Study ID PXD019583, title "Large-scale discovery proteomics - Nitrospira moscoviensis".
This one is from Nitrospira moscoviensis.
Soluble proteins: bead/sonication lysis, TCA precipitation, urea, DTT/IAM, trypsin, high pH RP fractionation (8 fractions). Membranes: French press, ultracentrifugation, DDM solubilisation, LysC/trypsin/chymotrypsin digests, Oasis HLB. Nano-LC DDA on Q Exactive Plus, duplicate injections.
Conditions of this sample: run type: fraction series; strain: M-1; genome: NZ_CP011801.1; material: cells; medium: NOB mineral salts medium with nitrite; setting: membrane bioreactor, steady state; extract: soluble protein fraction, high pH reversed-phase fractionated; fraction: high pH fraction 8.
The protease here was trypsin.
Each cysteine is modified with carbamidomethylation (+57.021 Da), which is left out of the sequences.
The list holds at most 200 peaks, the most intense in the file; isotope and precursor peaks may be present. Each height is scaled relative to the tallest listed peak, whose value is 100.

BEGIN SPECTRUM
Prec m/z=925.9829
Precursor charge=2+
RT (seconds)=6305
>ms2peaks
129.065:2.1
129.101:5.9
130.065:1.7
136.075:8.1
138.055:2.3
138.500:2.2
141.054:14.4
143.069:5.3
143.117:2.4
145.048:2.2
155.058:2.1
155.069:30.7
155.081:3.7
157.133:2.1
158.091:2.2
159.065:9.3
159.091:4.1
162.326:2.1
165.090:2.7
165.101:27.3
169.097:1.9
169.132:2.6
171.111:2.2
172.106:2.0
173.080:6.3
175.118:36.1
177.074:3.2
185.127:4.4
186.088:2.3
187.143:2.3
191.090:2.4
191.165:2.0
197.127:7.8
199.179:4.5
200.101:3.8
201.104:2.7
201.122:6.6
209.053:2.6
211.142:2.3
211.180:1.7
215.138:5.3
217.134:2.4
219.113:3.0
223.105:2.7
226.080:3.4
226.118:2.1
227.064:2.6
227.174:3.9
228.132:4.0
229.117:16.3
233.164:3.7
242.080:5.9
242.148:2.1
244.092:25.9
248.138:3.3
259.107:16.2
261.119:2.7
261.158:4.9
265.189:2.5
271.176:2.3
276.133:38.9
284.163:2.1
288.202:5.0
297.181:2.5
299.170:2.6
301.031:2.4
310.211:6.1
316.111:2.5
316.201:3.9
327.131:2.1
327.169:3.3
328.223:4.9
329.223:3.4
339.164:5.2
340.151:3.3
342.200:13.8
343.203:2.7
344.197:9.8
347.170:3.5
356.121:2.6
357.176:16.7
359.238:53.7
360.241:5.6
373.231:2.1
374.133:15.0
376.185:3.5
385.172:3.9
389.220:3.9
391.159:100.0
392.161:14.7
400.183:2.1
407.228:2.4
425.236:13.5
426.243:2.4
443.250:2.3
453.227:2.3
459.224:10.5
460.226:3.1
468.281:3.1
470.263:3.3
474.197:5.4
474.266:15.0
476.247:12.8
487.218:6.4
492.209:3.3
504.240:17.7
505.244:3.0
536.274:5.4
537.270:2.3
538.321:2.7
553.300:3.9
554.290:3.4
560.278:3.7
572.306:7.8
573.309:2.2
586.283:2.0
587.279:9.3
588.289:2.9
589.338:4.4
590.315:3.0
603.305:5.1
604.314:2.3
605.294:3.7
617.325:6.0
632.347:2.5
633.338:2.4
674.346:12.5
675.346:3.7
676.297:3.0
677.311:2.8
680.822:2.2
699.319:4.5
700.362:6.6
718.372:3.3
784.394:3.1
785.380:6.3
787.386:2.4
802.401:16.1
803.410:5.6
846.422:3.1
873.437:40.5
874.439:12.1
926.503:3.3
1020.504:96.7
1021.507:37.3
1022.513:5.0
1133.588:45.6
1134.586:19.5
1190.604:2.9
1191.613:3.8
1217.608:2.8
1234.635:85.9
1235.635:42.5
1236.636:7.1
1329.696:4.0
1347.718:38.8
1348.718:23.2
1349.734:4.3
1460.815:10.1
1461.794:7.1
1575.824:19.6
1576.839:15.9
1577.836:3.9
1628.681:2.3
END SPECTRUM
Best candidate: FQDLLTIFAQAEDALR - very strong
Modified residues: none | Precursor error: -3.3 ppm | Species: Nitrospira moscoviensis | Neutral mass: 1849.951 Da | Order not fixed by the main ion series: F1-Q2
Peaks accounted for: 157.133 = int. AL-28 | 158.091 = y1-17 | 172.106 = int. AQ-28 | 175.118 = y1 | 185.127 = int. AL | 187.143 = int. LT-28 | 197.127 = int. LT-18 | 199.179 = int. LL-28 | 200.101 = int. AQ | 201.122 = int. DL-28 | 215.138 = int. LT | 219.113 = int. FA | 227.174 = int. LL | 229.117 = int. DL | 233.164 = int. IF-28 | 244.092 = int. QD | 248.138 = a2 | 259.107 = b2-17 | 261.158 = int. IF | 271.176 = y2-17 | 276.133 = b2 | 288.202 = y2 | 310.211 = int. LLT-18 | 316.111 = int. AED | 328.223 = int. LLT | 342.200 = int. DLL | 343.203 = int. DLL 13C | 347.170 = int. FAQ | 357.176 = int. QDL | 359.238 = y3 | 360.241 = y3 13C | 374.133 = b3-17 | 391.159 = b3 | 392.161 = b3 13C | 400.183 = int. AQAE | 443.250 = int. DLLT | 474.266 = y4 | 476.247 = a4 | 487.218 = b4-17 | 504.240 = b4 | 505.244 = b4 13C | 586.283 = y5-17 | 603.305 = y5 | 617.325 = b5 | 674.346 = y6 | 675.346 = y6 13C | 700.362 = b6-18 | 718.372 = b6 | 784.394 = y7-18 | 785.380 = y7-17 | 802.401 = y7 | 803.410 = y7 13C | 873.437 = y8 | 874.439 = y8 13C | 1020.504 = y9 | 1021.507 = y9 13C | 1022.513 = y9 13C2 | 1133.588 = y10 | 1134.586 = y10 13C | 1217.608 = y11-17 | 1234.635 = y11 | 1235.635 = y11 13C | 1236.636 = y11 13C2 | 1329.696 = y12-18 | 1347.718 = y12 | 1348.718 = y12 13C | 1575.824 = y14 | 1576.839 = y14 13C | 1577.836 = y14 13C2